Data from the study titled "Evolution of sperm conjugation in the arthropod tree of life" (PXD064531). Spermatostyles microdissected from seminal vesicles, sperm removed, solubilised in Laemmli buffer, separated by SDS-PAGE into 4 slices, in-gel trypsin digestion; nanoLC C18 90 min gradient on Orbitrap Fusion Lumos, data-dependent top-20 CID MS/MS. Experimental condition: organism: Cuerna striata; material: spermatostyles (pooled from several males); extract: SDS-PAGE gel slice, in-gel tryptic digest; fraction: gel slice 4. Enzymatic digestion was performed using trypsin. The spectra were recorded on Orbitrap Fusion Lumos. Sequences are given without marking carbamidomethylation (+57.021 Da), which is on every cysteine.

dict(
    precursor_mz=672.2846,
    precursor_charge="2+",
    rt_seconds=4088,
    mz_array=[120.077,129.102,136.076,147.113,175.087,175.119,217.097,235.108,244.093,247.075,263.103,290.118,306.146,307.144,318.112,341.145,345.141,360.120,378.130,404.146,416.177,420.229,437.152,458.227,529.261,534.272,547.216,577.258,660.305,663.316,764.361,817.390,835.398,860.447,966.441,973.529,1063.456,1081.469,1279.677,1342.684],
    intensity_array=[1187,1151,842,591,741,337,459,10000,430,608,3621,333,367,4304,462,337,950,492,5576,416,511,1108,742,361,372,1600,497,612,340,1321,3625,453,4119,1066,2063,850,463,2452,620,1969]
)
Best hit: DFDMATENICK (high)
Molecular formula: C55H86N14O21S2 | Theoretical neutral mass: 1342.5533 Da | Intensity explained: 80% | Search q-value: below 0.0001 | Observed mass: 1342.555 Da | Residues the ladder does not order: D1-F2
Peak labels:
a(2)+	235.11
b(3)+	378.13
y(2)+	307.14
y(7)+	835.40
y(6)+	764.36
b(2)+	263.10
y(9)+	1081.47
y(8)+	966.44
y(4)+	534.27
y(5)+	663.32
y(1)-H2O+	129.10
y(3)+	420.23
internal-TEN	345.14
internal-DM	247.08
y(1)+	147.11
internal-ATEN	416.18
b(3)-H2O+	360.12
y(9)-H2O+	1063.46
internal-DMA	318.11
y(7)-H2O+	817.39
internal-EN	244.09
internal-TENI	458.23
y(2)-NH3+	290.12